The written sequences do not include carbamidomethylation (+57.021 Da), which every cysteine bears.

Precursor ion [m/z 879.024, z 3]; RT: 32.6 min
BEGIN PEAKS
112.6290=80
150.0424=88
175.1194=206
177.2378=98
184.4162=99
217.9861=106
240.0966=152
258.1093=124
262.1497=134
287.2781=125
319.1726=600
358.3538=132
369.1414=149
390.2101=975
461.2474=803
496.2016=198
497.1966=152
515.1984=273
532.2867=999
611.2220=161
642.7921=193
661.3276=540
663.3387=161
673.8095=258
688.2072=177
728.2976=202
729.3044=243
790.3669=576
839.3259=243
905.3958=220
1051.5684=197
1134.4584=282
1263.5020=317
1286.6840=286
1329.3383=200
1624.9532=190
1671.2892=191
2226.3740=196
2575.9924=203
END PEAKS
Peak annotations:
175.1194 → y1 +R
262.1497 → y2 +S
319.1726 → y3 +G
390.2101 → y4 +A
461.2474 → y5 +A
532.2867 → y6 +A
661.3276 → y7 +E
790.3669 → y8 +E
905.3958 → y9 +D
1134.4584 → y11 +DN
1263.5020 → y12 +E
728.2976 → b9
496.2016 → b7-H2O
611.2220 → b8-H2O
839.3259 → b10-H2O
240.0966 → internal-EQ-H2O
258.1093 → internal-EQ
729.3044 → b9+i
Potential peptides:
1) GGPGGGMDVEQQEEEDNDEEAAAGSR with an M+1 precursor (high, 90%)
PTMs: none; Theoretical neutral mass: 2633.0420 Da; Explained intensity: 66%; Bond coverage: 12 of 25; Protein match: BLOC-1-related complex subunit 6 (BORCS6, Q96GS4); Protein positions: 129-154; Taxon: Homo sapiens; Neutral mass: 2634.050 Da (M+1 peak); Order taken from the database: G1-V9, E10-E14, D16-N17

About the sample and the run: Sample organism: Homo sapiens. Digestion: trypsin. The peptide ions were fragmented by HCD.